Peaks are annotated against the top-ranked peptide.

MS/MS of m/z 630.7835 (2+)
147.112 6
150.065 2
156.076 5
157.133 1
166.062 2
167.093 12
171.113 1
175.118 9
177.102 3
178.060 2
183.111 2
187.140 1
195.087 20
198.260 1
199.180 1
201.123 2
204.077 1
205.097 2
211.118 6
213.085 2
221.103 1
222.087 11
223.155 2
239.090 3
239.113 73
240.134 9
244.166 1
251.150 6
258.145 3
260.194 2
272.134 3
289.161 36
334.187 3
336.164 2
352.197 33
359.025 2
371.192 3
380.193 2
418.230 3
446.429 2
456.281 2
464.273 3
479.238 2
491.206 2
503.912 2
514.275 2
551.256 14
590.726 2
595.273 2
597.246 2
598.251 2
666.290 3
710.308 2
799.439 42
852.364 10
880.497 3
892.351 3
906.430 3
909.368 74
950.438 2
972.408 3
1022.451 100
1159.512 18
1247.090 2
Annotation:
m/z 175.118: y1
m/z 211.118: a2
m/z 221.103: b2-H2O
m/z 239.113: b2
m/z 272.134: y2-NH3
m/z 289.161: y2
m/z 972.408: b8
m/z 1022.451: y8
Likeliest peptide: HTQEM[Oxidation]TVENR
Match probability: 75%
Other candidates: nothing close
Precursor neutral mass: 1259.552 Da

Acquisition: Species: Homo sapiens. Experimental condition: strain: HCT116; material: cells; treatment: doxorubicin and biotin; dose: doxorubicin 1 µM; biotin 50 µM; time: 24 h; medium: McCoy's 5A with dialyzed FBS; extract: streptavidin enrichment of biotinylated proteins. Digested with trypsin. Instrument used: Q Exactive. The software merged each recognised isotope cluster into one peak at charge 1.